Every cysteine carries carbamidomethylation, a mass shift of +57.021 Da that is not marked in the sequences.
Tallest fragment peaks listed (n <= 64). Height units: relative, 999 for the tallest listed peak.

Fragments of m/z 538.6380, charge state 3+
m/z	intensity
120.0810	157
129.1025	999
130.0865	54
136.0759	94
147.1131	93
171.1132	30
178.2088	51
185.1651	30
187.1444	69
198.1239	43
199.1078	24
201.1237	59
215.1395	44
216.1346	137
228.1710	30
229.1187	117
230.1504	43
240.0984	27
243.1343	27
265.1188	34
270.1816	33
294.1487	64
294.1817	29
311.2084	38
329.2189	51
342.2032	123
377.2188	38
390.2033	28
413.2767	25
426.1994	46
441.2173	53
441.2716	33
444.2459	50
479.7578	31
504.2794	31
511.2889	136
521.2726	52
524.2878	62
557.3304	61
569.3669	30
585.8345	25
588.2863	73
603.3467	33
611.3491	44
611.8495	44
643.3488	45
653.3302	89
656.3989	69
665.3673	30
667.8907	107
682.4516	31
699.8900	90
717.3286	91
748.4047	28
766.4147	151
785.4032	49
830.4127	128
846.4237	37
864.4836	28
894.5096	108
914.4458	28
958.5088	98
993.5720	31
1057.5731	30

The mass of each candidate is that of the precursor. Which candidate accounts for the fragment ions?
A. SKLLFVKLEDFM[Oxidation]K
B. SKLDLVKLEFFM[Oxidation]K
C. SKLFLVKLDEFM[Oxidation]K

Answer: B, SKLDLVKLEFFM[Oxidation]K.

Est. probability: 0.99
Fragment assignments: imm. F at 120.0810; y_1-H2O+ at 129.1025; y_1-NH3+ at 130.0865; y_1+ at 147.1131; b_2-H2O+ at 198.1239; b_2-NH3+ at 199.1078; b_2+ at 216.1346; y_2-CH4SO+ at 230.1504; y_2+ at 294.1487; b_3-H2O+ at 311.2084; b_3+ at 329.2189; int. LDL at 342.2032; y_3-CH4SO+ at 377.2188; int. LEF at 390.2033; y_3+ at 441.2173; int. LDLV at 441.2716; b_4+ at 444.2459; y_7++ at 479.7578; y_4-CH4SO+ at 524.2878; b_5+ at 557.3304; y_9++ at 585.8345; y_4+ at 588.2863; y_10-CH4SO++ at 611.3491; y_10-CH4SO++ M+1 at 611.8495; y_10++ at 643.3488; y_5-CH4SO+ at 653.3302; b_6+ at 656.3989; y_11-CH4SO++ at 667.8907; y_11++ at 699.8900; y_5+ at 717.3286; y_6-CH4SO+ at 766.4147; y_6+ at 830.4127; y_7-CH4SO+ at 894.5096; y_7+ at 958.5088; y_8-CH4SO+ at 993.5720; y_8+ at 1057.5731